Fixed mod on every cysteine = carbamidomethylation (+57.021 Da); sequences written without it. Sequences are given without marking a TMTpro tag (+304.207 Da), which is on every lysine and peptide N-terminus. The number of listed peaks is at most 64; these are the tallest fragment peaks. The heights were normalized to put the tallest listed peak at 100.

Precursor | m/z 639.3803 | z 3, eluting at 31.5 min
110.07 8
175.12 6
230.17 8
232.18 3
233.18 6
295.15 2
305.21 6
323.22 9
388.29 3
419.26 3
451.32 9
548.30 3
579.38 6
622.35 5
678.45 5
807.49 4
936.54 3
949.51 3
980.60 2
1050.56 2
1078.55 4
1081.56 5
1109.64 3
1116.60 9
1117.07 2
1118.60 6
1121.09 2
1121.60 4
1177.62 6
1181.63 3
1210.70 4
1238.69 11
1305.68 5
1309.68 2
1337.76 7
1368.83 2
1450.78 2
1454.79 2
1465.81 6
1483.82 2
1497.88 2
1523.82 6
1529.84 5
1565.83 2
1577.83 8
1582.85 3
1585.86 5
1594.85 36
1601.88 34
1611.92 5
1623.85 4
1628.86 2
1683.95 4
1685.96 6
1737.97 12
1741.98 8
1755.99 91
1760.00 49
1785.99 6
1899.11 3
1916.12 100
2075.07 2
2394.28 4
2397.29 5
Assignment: NEKEEVQK (confidence 90%)
Precursor mass error: -0.3 ppm
Intensity explained: 30%
Bond coverage: 7 of 7
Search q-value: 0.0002
Protein match: Afadin- and alpha-actinin-binding protein (Ssx2ip, Q8CGZ2)
Protein positions: 175-182
Species: Rattus norvegicus
Residues whose order the peaks leave open: none
Fragment ions:
mz,ion
1916.12,precursor
1238.69,b(5)
451.32,y(1)
1337.76,b(6)
579.38,y(2)
1465.81,b(7)
305.21,intact tag
678.45,y(3)
1210.70,a(5)
807.49,y(4)
1109.64,b(4)
548.30,b(2)
936.54,y(5)
419.26,b(1)
1368.83,y(6)
980.60,b(3)
1497.88,y(7)

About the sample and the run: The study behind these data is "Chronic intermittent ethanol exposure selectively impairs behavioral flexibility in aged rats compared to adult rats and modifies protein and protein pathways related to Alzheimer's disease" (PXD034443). Source organism: Rattus norvegicus. The sample: material: hippocampus; time: aged (70 weeks old at start); tmt mix: ethanol gavage and water gavage rats; fraction: 23. Protein cleavage by trypsin. Measured on Q Exactive HF.